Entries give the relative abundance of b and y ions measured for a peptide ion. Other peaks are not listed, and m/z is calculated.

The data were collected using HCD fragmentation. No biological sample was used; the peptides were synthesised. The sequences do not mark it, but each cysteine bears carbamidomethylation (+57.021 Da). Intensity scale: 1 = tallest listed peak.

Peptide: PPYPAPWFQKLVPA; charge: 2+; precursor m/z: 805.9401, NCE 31
```
187.108 1.000 (y(2))
195.113 0.039 (b(2))
286.176 0.111 (y(3))
358.176 0.184 (b(3))
455.229 0.024 (b(4))
526.266 0.236 (b(5))
527.355 0.008 (y(5))
606.814 0.043 (b(10)++)
623.319 0.017 (b(6))
663.356 0.678 (b(11)++)
712.890 0.484 (b(12)++)
761.416 0.020 (b(13)++)
809.398 0.193 (b(7))
956.466 0.175 (b(8))
1084.525 0.323 (b(9))
1212.620 0.112 (b(10))
1253.704 0.008 (y(11))
1325.704 0.064 (b(11))
1424.772 0.159 (b(12))
```

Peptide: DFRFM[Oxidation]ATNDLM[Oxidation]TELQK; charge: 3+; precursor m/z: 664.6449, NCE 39
```
147.113 1.000 (y(1))
263.103 0.068 (b(2))
275.171 0.256 (y(2))
357.157 0.085 (b(5)++)
388.255 0.233 (y(3))
419.204 0.282 (b(3))
443.200 0.070 (b(7)++)
517.298 0.108 (y(4))
566.272 0.220 (b(4))
618.346 0.293 (y(5))
713.308 0.283 (b(5))
765.381 0.257 (y(6))
784.345 0.142 (b(6))
885.392 0.070 (b(7))
1114.462 0.225 (b(9))
```

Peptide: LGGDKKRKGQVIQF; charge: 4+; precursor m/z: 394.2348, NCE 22
```
166.086 0.485 (y(1))
171.113 0.039 (b(2))
294.145 0.007 (y(2))
343.161 0.038 (b(4))
389.903 0.227 (b(11)+++)
427.598 1.000 (b(12)+++)
449.602 0.010 (y(11)+++)
470.284 0.910 (b(13)+++)
487.616 0.009 (y(13)+++)
534.817 0.036 (b(10)++)
584.352 0.530 (b(11)++)
599.351 0.008 (b(6))
640.893 0.242 (b(12)++)
```

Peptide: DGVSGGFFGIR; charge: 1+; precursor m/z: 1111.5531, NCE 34
```
175.119 0.290 (y(1))
272.124 0.012 (b(3))
288.203 0.014 (y(2))
345.224 0.040 (y(3))
473.199 0.026 (b(6))
492.293 0.039 (y(4))
620.267 0.061 (b(7))
639.361 0.015 (y(5))
696.383 0.015 (y(6))
753.404 0.035 (y(7))
767.336 0.026 (b(8))
824.357 0.028 (b(9))
840.436 0.023 (y(8))
937.441 0.017 (b(10))
996.526 1.000 (y(10))
```

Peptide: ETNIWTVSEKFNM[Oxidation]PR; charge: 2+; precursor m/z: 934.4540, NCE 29
```
175.119 0.048 (y(1))
231.098 0.097 (b(2))
272.172 0.106 (y(2))
345.140 0.864 (b(3))
458.225 0.657 (b(4))
533.250 0.081 (y(4))
612.806 0.119 (y(10)++)
644.304 0.197 (b(5))
680.318 0.322 (y(5))
705.845 0.540 (y(11)++)
745.352 0.097 (b(6))
762.387 0.093 (y(12)++)
808.413 0.276 (y(6))
819.409 0.115 (y(13)++)
869.933 0.088 (y(14)++)
937.456 0.304 (y(7))
1024.488 0.949 (y(8))
1123.556 0.513 (y(9))
1224.604 1.000 (y(10))
1410.683 0.996 (y(11))
```

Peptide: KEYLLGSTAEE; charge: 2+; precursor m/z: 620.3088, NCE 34
```
148.060 1.000 (y(1))
258.145 0.203 (b(2))
277.103 0.190 (y(2))
324.192 0.025 (b(5)++)
348.140 0.073 (y(3))
352.703 0.063 (b(6)++)
421.208 0.153 (b(3))
449.188 0.044 (y(4))
534.292 0.388 (b(4))
593.241 0.022 (y(6))
647.376 0.434 (b(5))
704.398 0.150 (b(6))
706.325 0.049 (y(7))
791.430 0.119 (b(7))
892.477 0.184 (b(8))
963.515 0.249 (b(9))
1092.557 0.092 (b(10))
```

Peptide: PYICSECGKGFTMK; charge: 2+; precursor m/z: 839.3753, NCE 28
```
147.113 0.061 (y(1))
261.123 1.000 (b(2))
374.207 0.269 (b(3))
526.269 0.133 (y(4))
534.238 0.148 (b(4))
583.291 0.223 (y(5))
700.802 0.135 (b(12)++)
709.317 0.622 (y(12)++)
790.849 0.271 (y(13)++)
928.438 0.350 (y(8))
1057.480 0.188 (y(9))
1144.513 0.493 (y(10))
1304.543 0.787 (y(11))
1417.627 0.286 (y(12))
```

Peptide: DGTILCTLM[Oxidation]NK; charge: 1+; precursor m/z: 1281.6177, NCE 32
```
408.191 0.466 (y(3))
521.275 0.475 (y(4))
622.323 0.690 (y(5))
782.354 0.689 (y(6))
874.434 0.408 (b(8))
895.438 0.365 (y(7))
1021.469 0.420 (b(9))
1135.512 0.354 (b(10))
1166.591 1.000 (y(10))
```

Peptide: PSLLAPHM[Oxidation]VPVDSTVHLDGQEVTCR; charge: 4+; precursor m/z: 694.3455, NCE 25
```
175.119 0.028 (y(1))
185.092 0.130 (b(2))
298.176 0.055 (b(3))
358.708 0.113 (b(7)++)
411.260 0.027 (b(4))
432.226 0.346 (b(8)++)
481.760 0.329 (b(9)++)
566.628 0.120 (b(16)+++)
604.956 0.113 (y(16)+++)
607.783 0.135 (y(10)++)
642.664 0.050 (b(18)+++)
732.677 0.215 (y(19)+++)
747.372 0.045 (b(21)+++)
751.357 0.055 (y(13)++)
765.028 0.306 (y(20)+++)
788.707 0.209 (y(21)+++)
808.870 0.050 (y(14)++)
826.402 0.331 (y(22)+++)
849.388 0.115 (y(7))
858.404 0.047 (y(15)++)
864.097 0.493 (y(23)+++)
893.107 0.654 (y(24)+++)
906.931 1.000 (y(16)++)
956.465 0.204 (y(17)++)
964.415 0.117 (y(8))
1029.983 0.111 (y(18)++)
1077.499 0.092 (y(9))
1214.558 0.047 (y(10))
```